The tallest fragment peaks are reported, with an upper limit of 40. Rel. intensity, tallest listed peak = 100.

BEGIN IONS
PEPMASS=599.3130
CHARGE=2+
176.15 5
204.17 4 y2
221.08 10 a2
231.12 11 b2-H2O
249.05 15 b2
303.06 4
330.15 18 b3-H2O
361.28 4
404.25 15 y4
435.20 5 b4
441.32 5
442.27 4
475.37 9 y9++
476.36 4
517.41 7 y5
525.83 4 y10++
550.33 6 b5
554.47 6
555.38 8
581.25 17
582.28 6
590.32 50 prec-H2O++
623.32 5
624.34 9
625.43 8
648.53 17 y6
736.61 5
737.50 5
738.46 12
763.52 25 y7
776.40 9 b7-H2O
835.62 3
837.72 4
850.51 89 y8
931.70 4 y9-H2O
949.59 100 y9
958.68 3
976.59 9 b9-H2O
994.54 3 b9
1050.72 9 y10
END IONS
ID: FTVSDMLTVGK (confidence 0.99)
Modifications: none; Elemental formula: C53H88N12O17S; Monoisotopic mass: 1196.6111 Da; Precursor error: +0.3 ppm; Species: Staphylococcus aureus; Observed mass: 1196.611 Da; Order not shown by the fragments: T8-V9, G10-K11

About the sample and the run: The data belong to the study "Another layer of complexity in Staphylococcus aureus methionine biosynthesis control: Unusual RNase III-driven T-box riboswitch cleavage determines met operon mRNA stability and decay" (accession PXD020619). organism=Staphylococcus aureus subsp. aureus str. Newman. Sample details: strain: Newman; material: cells; medium: chemically defined medium without methionine; treatment: methionine addition after methionine deprivation; dose: 10 mM methionine. Protease for the digest: trypsin. Fragments were measured at unit resolution, so match them within 0.5 m/z.